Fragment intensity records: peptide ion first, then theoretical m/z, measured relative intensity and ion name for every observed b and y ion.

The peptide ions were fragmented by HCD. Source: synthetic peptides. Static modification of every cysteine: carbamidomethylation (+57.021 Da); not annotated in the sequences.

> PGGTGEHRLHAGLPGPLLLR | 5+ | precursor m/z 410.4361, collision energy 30
155.081[124] "b(2)+"
175.119[267] "y(1)+"
201.147[16] "y(3)++"
212.103[18] "b(3)+"
288.203[343] "y(2)+"
306.216[135] "y(5)++"
313.151[9] "b(4)+"
348.177[62] "b(10)+++"
371.856[82] "b(11)+++"
390.864[490] "b(12)+++"
396.691[15] "b(8)++"
401.287[973] "y(3)+"
428.558[474] "b(13)+++"
453.233[20] "b(9)++"
460.909[24] "b(14)+++"
479.916[423] "b(15)+++"
499.215[36] "b(6)+"
514.371[539] "y(4)+"
521.763[147] "b(10)++"
557.281[89] "b(11)++"
585.792[709] "b(12)++"
611.424[83] "y(5)+"
642.334[999] "b(13)++"
668.445[48] "y(6)+"
719.371[231] "b(15)++"
905.459[11] "b(9)+"

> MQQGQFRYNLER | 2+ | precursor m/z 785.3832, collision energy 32
175.119[999] "y(1)+"
260.106[463] "b(2)+"
304.162[92] "y(2)+"
388.165[98] "b(3)+"
417.246[65] "y(3)+"
445.186[38] "b(4)+"
499.264[26] "y(7)++"
520.243[12] "b(8)++"
531.289[92] "y(4)+"
563.294[31] "y(8)++"
573.245[20] "b(5)+"
577.264[34] "b(9)++"
591.804[66] "y(9)++"
633.806[13] "b(10)++"
655.834[88] "y(10)++"
694.352[219] "y(5)+"
698.327[14] "b(11)++"
719.863[60] "y(11)++"
850.453[20] "y(6)+"
876.414[84] "b(7)+"
997.521[9] "y(7)+"
1039.478[22] "b(8)+"
1153.521[54] "b(9)+"
1182.601[16] "y(9)+"
1266.605[63] "b(10)+"
1310.660[15] "y(10)+"
1395.647[365] "b(11)+"

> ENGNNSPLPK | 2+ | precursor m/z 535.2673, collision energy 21
147.113[71] "y(1)+"
244.093[120] "b(2)+"
244.166[999] "y(2)+"
357.250[41] "y(3)+"
413.725[52] "y(8)++"
415.157[9] "b(4)+"
454.302[255] "y(4)+"
470.746[56] "y(9)++"
529.200[26] "b(5)+"
541.334[373] "y(5)+"
655.377[166] "y(6)+"
769.420[58] "y(7)+"
826.442[260] "y(8)+"

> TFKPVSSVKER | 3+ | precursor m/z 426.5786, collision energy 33
175.119[426] "y(1)+"
249.123[67] "b(2)+"
304.162[144] "y(2)+"
309.682[32] "y(5)++"
353.198[97] "y(6)++"
402.732[70] "y(7)++"
432.257[415] "y(3)+"
451.259[702] "y(8)++"
515.306[292] "y(9)++"
531.325[122] "y(4)+"
618.357[207] "y(5)+"
705.389[999] "y(6)+"
804.457[331] "y(7)+"
901.510[489] "y(8)+"

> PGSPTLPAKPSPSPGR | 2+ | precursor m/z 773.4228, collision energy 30
155.081[155] "b(2)+"
175.119[136] "y(1)+"
242.114[164] "b(3)+"
329.193[52] "y(3)+"
339.166[37] "b(4)+"
416.225[70] "y(4)+"
440.214[86] "b(5)+"
497.277[98] "y(10)++"
513.278[71] "y(5)+"
553.298[368] "b(6)+"
553.819[44] "y(11)++"
652.870[398] "y(13)++"
657.856[29] "b(14)++"
696.386[142] "y(14)++"
697.363[483] "y(7)+"
721.388[42] "b(8)+"
724.896[109] "y(15)++"
825.458[101] "y(8)+"
849.483[89] "b(9)+"
896.495[74] "y(9)+"
993.548[999] "y(10)+"
1106.632[81] "y(11)+"
1304.732[66] "y(13)+"